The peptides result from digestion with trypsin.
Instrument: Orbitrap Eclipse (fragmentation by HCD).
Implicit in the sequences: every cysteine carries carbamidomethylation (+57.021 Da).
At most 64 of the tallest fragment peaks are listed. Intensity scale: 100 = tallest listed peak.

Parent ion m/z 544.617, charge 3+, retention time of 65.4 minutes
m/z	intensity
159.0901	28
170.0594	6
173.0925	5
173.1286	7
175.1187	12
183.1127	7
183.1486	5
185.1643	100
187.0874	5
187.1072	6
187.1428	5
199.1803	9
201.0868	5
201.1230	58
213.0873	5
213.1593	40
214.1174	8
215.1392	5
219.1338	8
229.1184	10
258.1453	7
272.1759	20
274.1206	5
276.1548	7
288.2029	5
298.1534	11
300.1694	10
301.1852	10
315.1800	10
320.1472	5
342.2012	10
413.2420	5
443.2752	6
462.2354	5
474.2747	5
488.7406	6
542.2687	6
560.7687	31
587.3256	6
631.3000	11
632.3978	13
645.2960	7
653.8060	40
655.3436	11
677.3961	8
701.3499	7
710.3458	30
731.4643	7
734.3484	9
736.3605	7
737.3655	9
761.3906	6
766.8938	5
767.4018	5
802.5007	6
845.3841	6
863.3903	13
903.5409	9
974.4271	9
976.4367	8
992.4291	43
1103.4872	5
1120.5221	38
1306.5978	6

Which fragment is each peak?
{"159.09": "imm(W)", "185.16": "a2", "213.16": "b2", "258.15": "y2-H2O", "272.18": "internal-IW-CO", "276.15": "y2", "300.17": "internal-IW", "315.18": "internal-WK", "462.24": "y3", "560.77": "y9 2+", "645.30": "y10-NH3 2+", "653.81": "y10 2+", "701.35": "y11-H2O 2+", "710.35": "y11 2+", "734.35": "y6", "766.89": "y12 2+", "767.40": "y12 2+ isotope", "845.38": "y7-H2O", "863.39": "y7", "974.43": "y8-H2O", "992.43": "y8", "1103.49": "y9-NH3", "1120.52": "y9", "1306.60": "y10"}

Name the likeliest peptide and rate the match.
VIIWKEENGTWEK
Estimated probability: 0.99
Alternative assignments: none close

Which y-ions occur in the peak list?
y2, y3, y6, y7, y8, y9, y10, y11 and y12.